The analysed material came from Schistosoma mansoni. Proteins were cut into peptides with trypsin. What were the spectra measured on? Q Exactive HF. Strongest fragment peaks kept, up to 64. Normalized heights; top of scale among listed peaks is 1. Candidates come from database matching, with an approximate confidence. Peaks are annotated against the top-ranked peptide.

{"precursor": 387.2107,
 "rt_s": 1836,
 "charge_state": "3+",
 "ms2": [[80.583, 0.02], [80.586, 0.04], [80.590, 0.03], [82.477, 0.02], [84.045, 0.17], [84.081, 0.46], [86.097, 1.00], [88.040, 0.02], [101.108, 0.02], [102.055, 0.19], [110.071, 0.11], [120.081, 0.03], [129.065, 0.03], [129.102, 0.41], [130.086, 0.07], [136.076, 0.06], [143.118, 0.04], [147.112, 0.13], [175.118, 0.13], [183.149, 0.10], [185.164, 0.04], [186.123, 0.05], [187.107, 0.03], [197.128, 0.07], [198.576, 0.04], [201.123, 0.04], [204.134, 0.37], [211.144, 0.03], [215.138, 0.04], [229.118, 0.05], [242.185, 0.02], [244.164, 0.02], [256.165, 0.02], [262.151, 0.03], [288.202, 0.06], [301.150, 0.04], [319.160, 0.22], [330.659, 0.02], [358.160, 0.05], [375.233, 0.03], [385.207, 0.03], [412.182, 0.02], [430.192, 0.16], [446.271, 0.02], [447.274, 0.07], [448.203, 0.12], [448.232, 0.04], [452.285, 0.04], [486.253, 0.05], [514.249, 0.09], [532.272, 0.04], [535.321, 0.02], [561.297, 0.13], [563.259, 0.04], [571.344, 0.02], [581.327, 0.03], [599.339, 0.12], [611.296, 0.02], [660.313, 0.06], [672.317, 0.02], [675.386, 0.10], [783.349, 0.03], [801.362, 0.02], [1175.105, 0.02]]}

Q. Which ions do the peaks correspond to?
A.
| m/z | ion |
|---|---|
| 86.097 | imm(L/I) |
| 84.081 | imm(K-NH3) |
| 129.102 | y1-H2O |
| 204.134 | y2 |
| 319.160 | y3 |
| 102.055 | imm(E) |
| 84.045 | imm(E-H2O) |
| 430.192 | y4-H2O |
| 147.112 | y1 |
| 448.203 | y4 |
| 599.339 | b5 |
| 130.086 | y1-NH3 |
| 486.253 | int(KVEE) |
| 186.123 | y2-H2O |
| 358.160 | int(VEE) |
| 229.118 | int(VE) |
| 201.123 | int(VE-CO) |
| 452.285 | b4-H2O |
| 301.150 | y3-H2O |
| 187.107 | y2-NH3 |
| 581.327 | b5-H2O |
| 672.317 | y6-H2O |
| 101.108 | imm(K) |
| 571.344 | a5 |
| 801.362 | y7-H2O |
| 242.185 | b2 |

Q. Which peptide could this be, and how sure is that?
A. IKVEELEN[Deamidated]GK, almost certain, 99%

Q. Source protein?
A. Titin (A0A5K4F2F1), residues 173 to 182 (not unique: other genes encoding it, 1).